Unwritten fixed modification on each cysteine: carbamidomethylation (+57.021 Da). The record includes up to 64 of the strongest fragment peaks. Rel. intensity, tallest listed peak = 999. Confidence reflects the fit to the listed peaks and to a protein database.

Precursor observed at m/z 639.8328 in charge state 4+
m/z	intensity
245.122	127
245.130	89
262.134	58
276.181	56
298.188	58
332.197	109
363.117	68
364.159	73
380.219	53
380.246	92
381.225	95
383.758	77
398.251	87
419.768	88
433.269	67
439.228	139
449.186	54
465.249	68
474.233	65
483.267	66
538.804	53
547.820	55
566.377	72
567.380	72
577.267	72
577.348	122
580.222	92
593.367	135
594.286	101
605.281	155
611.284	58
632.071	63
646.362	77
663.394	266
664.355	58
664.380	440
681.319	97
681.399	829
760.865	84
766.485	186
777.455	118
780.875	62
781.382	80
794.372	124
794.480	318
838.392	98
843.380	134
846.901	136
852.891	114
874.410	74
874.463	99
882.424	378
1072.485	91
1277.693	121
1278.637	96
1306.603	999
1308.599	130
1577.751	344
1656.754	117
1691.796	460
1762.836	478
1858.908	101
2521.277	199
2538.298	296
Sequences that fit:
1. QLRPVSIANGTIPHEVYSEFGGGK: near certain
Modifications: none
Molecular formula: C114H178N32O35
Backbone bonds with an ion: 12 of 23
Source protein: Small ribosomal subunit protein uS5 (rpsE, B2UQM7)
Location: 66-89
Taxon: Akkermansia muciniphila
Matched peaks:
465.249: y5
594.286: y6
681.319: y7
1072.485: y10
605.281: y11^2
1306.603: y12
760.865: y14^2
1577.751: y15
1691.796: y16
1762.836: y17
398.251: b3
681.399: b6
794.480: b7
433.269: b8^2
577.267: y6-NH3
780.875: y15-NH3^2
1858.908: y18-NH3
380.246: b3-H2O
381.225: b3-NH3
577.348: b5-NH3
663.394: b6-H2O
664.380: b6-NH3
332.197: b6-H2O^2
777.455: b7-NH3
364.159: internal PHE
781.382: y15-NH3^2 iso1

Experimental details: Taxon: Akkermansia muciniphila ATCC BAA-835. Sample details: strain: ATCC BAA-835; treatment: monoculture; medium: BHI base medium; material: cell pellet; time: 24 h. Peptides were produced with trypsin as the protease. MS instrument: timsTOF Pro.